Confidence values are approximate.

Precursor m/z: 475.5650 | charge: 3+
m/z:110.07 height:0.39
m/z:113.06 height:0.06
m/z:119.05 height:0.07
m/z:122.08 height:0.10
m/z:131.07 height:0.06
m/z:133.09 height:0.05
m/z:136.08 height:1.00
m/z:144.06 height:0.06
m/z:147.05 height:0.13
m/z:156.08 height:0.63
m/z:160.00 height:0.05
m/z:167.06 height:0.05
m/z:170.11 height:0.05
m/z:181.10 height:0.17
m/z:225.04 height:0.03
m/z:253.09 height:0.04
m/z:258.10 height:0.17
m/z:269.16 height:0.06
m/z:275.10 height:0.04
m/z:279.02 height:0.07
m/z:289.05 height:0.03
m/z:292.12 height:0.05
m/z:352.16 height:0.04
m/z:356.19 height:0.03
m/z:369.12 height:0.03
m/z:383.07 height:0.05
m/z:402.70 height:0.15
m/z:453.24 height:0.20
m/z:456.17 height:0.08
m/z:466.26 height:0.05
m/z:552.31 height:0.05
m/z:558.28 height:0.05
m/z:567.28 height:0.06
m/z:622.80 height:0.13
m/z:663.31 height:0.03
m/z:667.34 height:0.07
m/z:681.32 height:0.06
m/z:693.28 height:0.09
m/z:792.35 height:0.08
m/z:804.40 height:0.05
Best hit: YQETVHDVPSLH
Est. probability: 99%
Other contenders: none found
Modifications: none | Chemical formula: C63H93N17O21 | Calculated monoisotopic mass: 1423.6732 Da | Precursor mass error: -0.0 ppm | Intensity explained: 64% | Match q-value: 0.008 | Observed mass: 1423.673 Da | Cleavage: one end was not made by the enzyme | Order not shown by the fragments: Y1-Q2, E3-V5
Fragment annotation: 156.08 y1, 269.16 y2, 356.19 y3, 453.24 y4, 552.31 y5, 667.34 y6, 804.40 y7, 402.70 y7++, 567.28 y10++, 558.28 y10-H2O++, 622.80 y11-NH3++, 275.10 b2-NH3, 253.09 int(HD), 352.16 int(VHD), 110.07 H immonium, 136.08 Y immonium

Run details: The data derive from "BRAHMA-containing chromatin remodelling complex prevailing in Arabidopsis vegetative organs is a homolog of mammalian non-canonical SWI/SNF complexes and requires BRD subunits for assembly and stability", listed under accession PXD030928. The sample comes from Arabidopsis thaliana. The sample: strain: Col-0; extract: GFP-Trap immunoprecipitate, on-bead tryptic digest. Digestion of the proteins employed trypsin. These spectra were measured on Orbitrap Exploris 480.